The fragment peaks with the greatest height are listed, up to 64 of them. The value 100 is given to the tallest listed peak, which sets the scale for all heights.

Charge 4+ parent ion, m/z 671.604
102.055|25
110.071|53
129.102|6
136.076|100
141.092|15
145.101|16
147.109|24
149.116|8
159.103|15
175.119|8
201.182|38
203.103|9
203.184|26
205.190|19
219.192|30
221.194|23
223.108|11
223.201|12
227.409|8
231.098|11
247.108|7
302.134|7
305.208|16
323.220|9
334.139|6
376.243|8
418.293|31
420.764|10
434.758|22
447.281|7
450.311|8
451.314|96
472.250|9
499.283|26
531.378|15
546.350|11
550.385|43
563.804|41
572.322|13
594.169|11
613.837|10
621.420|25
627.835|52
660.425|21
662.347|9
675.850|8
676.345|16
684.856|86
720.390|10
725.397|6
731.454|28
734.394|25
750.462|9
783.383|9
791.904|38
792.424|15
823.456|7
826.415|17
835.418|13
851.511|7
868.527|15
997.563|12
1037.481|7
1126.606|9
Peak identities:
451.314 y(1)
550.385 y(2)
621.420 y(3)
750.462 y(4)
851.511 y(5)
418.293 b(1)
531.378 b(2)
660.425 b(3)
731.454 b(4)
868.527 b(5)
434.758 b(5)^2+
997.563 b(6)
499.283 b(6)^2+
1126.606 b(7)
563.804 b(7)^2+
627.835 b(8)^2+
684.856 b(9)^2+
734.394 b(10)^2+
791.904 b(11)^2+
835.418 b(12)^2+
675.850 b(9)-H2O^2+
676.345 b(9)-NH3^2+
725.397 b(10)-H2O^2+
783.383 b(11)-NH3^2+
826.415 b(12)-H2O^2+
203.103 TE-CO internal
231.098 TE internal
302.134 VDS internal
102.055 immonium E
110.071 immonium H
136.076 immonium Y
Peptide candidates: {"[+304.2054]-LLEAHEEQNVDSYTEAVK[+304.2054]": "99%"}
Mods: an iTRAQ 8-plex tag on the N-terminus and an iTRAQ 8-plex tag on K18
Formula: C103[13C]14H187N29[15N]2O40
Share of listed intensity explained: 67%
Cleavages seen: 17 of 17
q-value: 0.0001
Neutral mass: 2682.387 Da

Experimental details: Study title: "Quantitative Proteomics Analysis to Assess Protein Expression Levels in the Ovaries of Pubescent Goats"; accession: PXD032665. The analysed material came from Capra hircus. Experimental condition: strain: Anhui white goat; material: ovary; itraq mix: prepubertal and pubertal ovaries. Enzyme: trypsin. Analysis was carried out on Q Exactive HF.